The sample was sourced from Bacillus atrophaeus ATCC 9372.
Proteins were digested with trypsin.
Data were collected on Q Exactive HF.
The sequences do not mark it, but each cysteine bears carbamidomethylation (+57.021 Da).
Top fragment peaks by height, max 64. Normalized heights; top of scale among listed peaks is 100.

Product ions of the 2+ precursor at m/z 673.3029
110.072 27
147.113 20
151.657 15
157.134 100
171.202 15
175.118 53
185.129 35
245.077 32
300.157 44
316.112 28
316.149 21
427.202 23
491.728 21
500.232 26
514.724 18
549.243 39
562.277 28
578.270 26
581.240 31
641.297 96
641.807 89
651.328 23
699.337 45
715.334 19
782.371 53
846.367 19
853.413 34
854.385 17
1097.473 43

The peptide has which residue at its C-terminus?
R = arginine.

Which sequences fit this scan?
ALDEAM(ox)HQMQR (very likely); or ALDEAMHQM(ox)QR (long shot)

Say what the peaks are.
110.07 imm(H), 157.13 a2+, 175.12 y1+, 185.13 b2+, 245.08 internal-DE, 300.16 b3+, 316.11 internal-DEA, 500.23 b5+, 514.72 y8-H2O++, 549.24 y9-CH4SO++, 562.28 y4+, 581.24 y9++, 699.34 y5+, 782.37 y6-CH4SO+, 846.37 y6+, 853.41 y7-CH4SO+, 1097.47 y9-CH4SO+

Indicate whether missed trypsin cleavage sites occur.
None.

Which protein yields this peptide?
Bifunctional cytochrome P450/NADPH--P450 reductase (BATR1942_01195, A0ABN3Z921), residues 182 to 192.

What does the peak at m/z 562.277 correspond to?
The ion at m/z 562.277 is y4+, corresponding to the last 4 residues (QMQR), charge 1+.